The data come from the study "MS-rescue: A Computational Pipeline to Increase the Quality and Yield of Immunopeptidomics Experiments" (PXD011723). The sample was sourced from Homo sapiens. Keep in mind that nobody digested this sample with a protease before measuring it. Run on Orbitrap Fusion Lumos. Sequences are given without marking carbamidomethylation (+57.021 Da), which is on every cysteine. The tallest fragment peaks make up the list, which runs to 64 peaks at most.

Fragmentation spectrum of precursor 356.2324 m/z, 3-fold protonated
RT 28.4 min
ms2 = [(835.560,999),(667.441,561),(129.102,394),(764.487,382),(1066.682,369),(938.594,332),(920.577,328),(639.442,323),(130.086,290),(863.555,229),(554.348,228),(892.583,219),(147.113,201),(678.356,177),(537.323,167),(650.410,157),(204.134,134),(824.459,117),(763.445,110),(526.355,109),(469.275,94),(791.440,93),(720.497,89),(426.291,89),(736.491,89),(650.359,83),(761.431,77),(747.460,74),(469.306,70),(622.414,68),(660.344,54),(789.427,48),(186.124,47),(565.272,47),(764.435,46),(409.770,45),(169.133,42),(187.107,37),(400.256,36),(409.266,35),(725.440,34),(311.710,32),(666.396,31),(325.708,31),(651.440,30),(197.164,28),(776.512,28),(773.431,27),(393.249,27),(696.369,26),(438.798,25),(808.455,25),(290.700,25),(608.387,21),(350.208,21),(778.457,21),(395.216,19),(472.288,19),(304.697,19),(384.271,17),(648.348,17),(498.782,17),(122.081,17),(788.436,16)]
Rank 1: RIRQLPVGK (0.99)
Elemental formula: C47H87N17O11
Monoisotopic mass: 1065.6771 Da
Error: -1.6 ppm
Species: Homo sapiens
Order not fixed by the main ion series: R1-R3
Annotation: 129.102 = y(1)-H2O; 130.086 = y(1)-NH3; 147.113 = y(1); 186.124 = y(2)-H2O; 187.107 = y(2)-NH3; 204.134 = y(2); 325.708 = b(5)-NH3++; 400.256 = y(4); 409.266 = b(3)-NH3; 426.291 = b(3); 526.355 = a(4); 537.323 = b(4)-NH3; 554.348 = b(4); 639.442 = a(5); 650.410 = b(5)-NH3; 667.441 = b(5); 736.491 = a(6); 747.460 = b(6)-NH3; 764.487 = b(6); 835.560 = a(7); 863.555 = b(7); 892.583 = a(8); 920.577 = b(8); 1066.682 = prec